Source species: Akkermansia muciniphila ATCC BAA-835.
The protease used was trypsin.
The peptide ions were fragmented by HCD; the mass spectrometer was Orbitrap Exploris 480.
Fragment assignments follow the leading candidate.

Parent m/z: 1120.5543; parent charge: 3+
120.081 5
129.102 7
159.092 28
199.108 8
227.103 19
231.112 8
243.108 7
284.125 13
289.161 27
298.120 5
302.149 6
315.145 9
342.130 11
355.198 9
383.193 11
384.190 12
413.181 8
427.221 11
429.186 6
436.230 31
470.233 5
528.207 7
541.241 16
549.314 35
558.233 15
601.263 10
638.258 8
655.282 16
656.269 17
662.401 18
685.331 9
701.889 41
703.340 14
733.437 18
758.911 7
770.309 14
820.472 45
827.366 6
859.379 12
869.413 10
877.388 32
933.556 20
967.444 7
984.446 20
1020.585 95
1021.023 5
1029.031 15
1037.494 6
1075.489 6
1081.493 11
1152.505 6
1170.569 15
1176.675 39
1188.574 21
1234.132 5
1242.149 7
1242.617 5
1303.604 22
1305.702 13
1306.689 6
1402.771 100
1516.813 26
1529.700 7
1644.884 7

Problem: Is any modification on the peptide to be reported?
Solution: Yes; propionamide on C8.

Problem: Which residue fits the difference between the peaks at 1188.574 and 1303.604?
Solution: Measured gap 115.030 versus residue mass 115.027: a match to aspartate (D).

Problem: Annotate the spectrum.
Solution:
m/z 289.161: y3 +GGR
m/z 436.230: y4 +F
m/z 549.314: y5 +L
m/z 662.401: y6 +I
m/z 733.437: y7 +A
m/z 820.472: y8 +S
m/z 933.556: y9 +L
m/z 1020.585: y10 +S
m/z 1176.675: y12 +GV
m/z 1305.702: y13 +E
m/z 1402.771: y14 +P
m/z 701.889: y14++
m/z 1516.813: y15 +N
m/z 758.911: y15++
m/z 1644.884: y16 +Q
m/z 1029.031: y19++ +PEW
m/z 1242.149: y23++
m/z 703.340: b7
m/z 877.388: b8 +C[+71.0371]
m/z 1075.489: b10 +PT
m/z 1188.574: b11 +I
m/z 1303.604: b12 +D
m/z 1529.700: b14 +PE
m/z 231.112: b2-H2O
m/z 302.149: b3-H2O
m/z 470.233: b5-H2O
m/z 685.331: b7-H2O
m/z 859.379: b8-H2O
m/z 1170.569: b11-H2O
m/z 199.108: int PT
m/z 227.103: int PE
m/z 243.108: int QN
m/z 284.125: int PEG
m/z 315.145: int WQ
m/z 342.130: int DPE
m/z 383.193: int PEGV
m/z 384.190: int PASQ
m/z 413.181: int PEW
m/z 427.221: int PTID
m/z 429.186: int WQN
m/z 528.207: int DPEW
m/z 541.241: int PEWQ
m/z 558.233: int EWQN
m/z 655.282: int PEWQN
m/z 120.081: imm F
m/z 159.092: imm W

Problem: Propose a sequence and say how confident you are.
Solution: FTAPASQC[+71.0371]PTIDPEWQNPEGVSLSAILFGGR [very likely, 90%]